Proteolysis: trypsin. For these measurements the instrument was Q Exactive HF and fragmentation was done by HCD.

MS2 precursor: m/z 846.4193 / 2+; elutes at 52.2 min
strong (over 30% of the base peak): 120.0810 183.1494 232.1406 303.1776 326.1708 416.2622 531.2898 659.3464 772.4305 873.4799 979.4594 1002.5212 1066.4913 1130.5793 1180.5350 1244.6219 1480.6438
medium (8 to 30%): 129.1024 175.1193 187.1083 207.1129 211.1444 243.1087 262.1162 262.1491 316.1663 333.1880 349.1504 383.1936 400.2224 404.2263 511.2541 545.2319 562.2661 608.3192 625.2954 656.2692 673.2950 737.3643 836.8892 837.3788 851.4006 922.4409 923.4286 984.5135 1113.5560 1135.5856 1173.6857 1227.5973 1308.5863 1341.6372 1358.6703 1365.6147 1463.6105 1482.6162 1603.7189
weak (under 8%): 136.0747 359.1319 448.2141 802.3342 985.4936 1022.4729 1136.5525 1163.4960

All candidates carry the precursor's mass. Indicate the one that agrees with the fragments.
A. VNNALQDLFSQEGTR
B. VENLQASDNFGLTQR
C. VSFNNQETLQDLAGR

Pick C, VSFNNQETLQDLAGR.

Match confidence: 99%
Annotation:
* 120.08 = Imm-F
* 175.12 = y1
* 187.11 = b2
* 232.14 = y2
* 243.11 = int. NQ
* 303.18 = y3
* 316.17 = b3-H2O
* 349.15 = int. SFN
* 416.26 = y4
* 448.21 = b4
* 531.29 = y5
* 545.23 = b5-NH3
* 562.27 = b5
* 659.35 = y6
* 673.30 = b6-NH3
* 772.43 = y7
* 802.33 = b7-NH3
* 873.48 = y8
* 984.51 = y9-H2O
* 985.49 = y9-NH3
* 1002.52 = y9
* 1113.56 = y10-NH3
* 1130.58 = y10
* 1227.60 = y11-NH3
* 1244.62 = y11
* 1341.64 = y12-NH3
* 1358.67 = y12